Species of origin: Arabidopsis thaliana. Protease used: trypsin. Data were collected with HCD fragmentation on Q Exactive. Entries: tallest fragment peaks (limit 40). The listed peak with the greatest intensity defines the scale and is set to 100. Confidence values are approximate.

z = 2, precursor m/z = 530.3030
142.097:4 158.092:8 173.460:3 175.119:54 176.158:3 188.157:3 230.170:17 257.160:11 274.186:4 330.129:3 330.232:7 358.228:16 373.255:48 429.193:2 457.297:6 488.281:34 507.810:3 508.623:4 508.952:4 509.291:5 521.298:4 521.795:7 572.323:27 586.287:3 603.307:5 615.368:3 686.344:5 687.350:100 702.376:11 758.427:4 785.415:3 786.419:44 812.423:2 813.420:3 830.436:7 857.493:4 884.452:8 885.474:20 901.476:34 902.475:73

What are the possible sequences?
- [+229.1629]-QVDDVVR	secure

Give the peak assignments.
ion	m/z
y1	175.119
y2	274.186
y3	373.255
y4	488.281
y5	603.307
y6	702.376
b1	358.228
b2	457.297
b3	572.323
b4	687.350
b5	786.419
y1-NH3	158.092
y2-NH3	257.160
y5-NH3	586.287
a1	330.232
a5	758.427
parent-H2O^2+	521.298
int VDD	330.129
cleaved tag	230.170

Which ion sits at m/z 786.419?
m/z 786.419 represents b5, namely the first 5 residues (QVDDV), charge 1+.

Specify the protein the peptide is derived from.
Pentatricopeptide repeat-containing protein At4g16390, chloroplastic (P67, Q8GWE0), residues 471 to 477; number of other genes with the same peptide: 2.

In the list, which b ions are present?
b1, b2, b3, b4 and b5.

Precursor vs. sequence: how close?
m/z (calc) = 530.3034; error = -0.8 ppm.